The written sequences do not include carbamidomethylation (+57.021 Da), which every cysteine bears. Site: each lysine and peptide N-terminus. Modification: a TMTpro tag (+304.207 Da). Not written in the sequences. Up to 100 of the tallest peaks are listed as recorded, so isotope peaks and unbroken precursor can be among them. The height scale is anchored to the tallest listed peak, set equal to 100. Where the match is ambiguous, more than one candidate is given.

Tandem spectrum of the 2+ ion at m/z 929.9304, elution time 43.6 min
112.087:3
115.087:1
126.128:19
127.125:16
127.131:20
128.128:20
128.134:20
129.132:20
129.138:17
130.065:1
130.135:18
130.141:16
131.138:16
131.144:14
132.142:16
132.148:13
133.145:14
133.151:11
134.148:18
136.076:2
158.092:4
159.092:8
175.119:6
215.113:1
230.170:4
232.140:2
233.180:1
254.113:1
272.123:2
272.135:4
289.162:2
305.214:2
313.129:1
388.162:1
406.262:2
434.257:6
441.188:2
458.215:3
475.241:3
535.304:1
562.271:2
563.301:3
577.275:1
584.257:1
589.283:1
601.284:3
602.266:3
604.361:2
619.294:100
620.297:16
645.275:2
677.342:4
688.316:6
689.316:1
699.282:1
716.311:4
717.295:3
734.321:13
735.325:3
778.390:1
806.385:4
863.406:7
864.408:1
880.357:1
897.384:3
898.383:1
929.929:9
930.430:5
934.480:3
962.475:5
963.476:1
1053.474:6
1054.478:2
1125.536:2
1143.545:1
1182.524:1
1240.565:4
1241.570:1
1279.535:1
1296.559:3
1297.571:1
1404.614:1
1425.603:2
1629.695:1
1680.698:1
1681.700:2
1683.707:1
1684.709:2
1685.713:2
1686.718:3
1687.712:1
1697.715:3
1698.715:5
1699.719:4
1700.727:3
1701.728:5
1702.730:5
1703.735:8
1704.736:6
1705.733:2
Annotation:
ion	m/z
y1	175.119
y2	232.140
y3	289.162
y4	475.241
y5	562.271
y6	619.294
y7	734.321
y8	897.384
y10	1053.474
y11	1182.524
y12	1296.559
y13	1425.603
b1	434.257
b2	563.301
b3	677.342
b4	806.385
b5	863.406
b6	962.475
b7	1125.536
b8	1240.565
y1-NH3	158.092
y2-NH3	215.113
y3-NH3	272.135
y4-NH3	458.215
y6-H2O	601.284
y6-NH3	602.266
y7-H2O	716.311
y7-NH3	717.295
y8-NH3	880.357
y12-NH3	1279.535
a1	406.262
a2	535.304
a4	778.390
a6	934.480
prec 2+	929.929
internal GSWG	388.162
imm(R-NH3)	112.087
imm(Y)	136.076
imm(W)	159.092
tag ion	305.214
tag reporter	126.128
tag reporter	127.125
tag reporter	127.131
tag reporter	128.128
tag reporter	128.134
tag reporter	129.132
tag reporter	129.138
tag reporter	130.135
tag reporter	130.141
tag reporter	131.138
tag reporter	131.144
tag reporter	132.142
tag reporter	132.148
tag reporter	133.145
tag reporter	133.151
tag reporter	134.148
y6 isotope	620.297
y7 isotope	735.325
b5 isotope	864.408
y8 isotope	898.383
prec 2+ isotope	930.430
b6 isotope	963.476
y10 isotope	1054.478
b8 isotope	1241.570
y12 isotope	1297.571
Interpretation: EENEGVYN[Deamidated]GSWGGR
Assignment confidence: 99%
Modifications: deamidation on N8
Chemical formula: C73[13C]7H116N20[15N]2O29
Calculated mass: 1857.8454 Da
Mass error: +0.4 ppm
Share of listed intensity explained: 87%
Bond coverage: 13 of 13
Protein match: Alpha-aminoadipic semialdehyde dehydrogenase (ALDH7A1, P49419)
Protein positions: 49-62
Organism: Homo sapiens

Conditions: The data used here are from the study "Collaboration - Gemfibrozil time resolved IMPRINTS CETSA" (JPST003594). Source organism: Homo sapiens. Sample conditions: strain: PC3; fraction: 17. Peptides were produced with trypsin as the protease. These are HCD spectra acquired on Q Exactive.